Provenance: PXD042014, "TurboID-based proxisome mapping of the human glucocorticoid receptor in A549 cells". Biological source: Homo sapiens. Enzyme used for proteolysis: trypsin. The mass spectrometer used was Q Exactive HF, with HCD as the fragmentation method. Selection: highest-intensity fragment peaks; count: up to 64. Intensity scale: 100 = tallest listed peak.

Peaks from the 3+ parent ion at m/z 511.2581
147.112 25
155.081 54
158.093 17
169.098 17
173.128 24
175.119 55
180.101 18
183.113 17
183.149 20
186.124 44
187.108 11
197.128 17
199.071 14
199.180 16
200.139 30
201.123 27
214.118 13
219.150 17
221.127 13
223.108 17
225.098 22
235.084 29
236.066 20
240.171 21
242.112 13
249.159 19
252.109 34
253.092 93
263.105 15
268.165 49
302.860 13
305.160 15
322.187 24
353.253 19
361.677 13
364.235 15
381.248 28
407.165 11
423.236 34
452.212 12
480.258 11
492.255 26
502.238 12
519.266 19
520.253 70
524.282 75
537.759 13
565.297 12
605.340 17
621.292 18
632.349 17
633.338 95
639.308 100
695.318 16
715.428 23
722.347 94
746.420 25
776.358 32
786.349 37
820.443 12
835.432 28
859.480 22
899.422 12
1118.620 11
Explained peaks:
int(PG) 155.081
y1-NH3 158.093
y1 175.119
a2 225.098
b2-H2O 235.084
b2-NH3 236.066
b2 253.092
int(PGL) 268.165
y2-NH3 305.160
y2 322.187
int(PGLL) 381.248
b4 407.165
y3 423.236
a5 492.255
b5-H2O 502.238
b5 520.253
y4 524.282
a6 605.340
y5-H2O 621.292
b6 633.338
y5 639.308
y6-CH4SO 722.347
b7 746.420
y6 786.349
y7-CH4SO 835.432
y7 899.422
y10-CH4SO 1118.620
Plausible peptides: {"N(+0.98)HPGLLLM(+15.99)DTTFR": "98%"}
Theoretical neutral mass: 1530.7501 Da
Precursor error: +1.6 ppm
Intensity explained: 61%
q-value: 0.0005
Organism: Homo sapiens
Precursor neutral mass: 1530.752 Da
Order taken from the database: N1-H2, P3-G4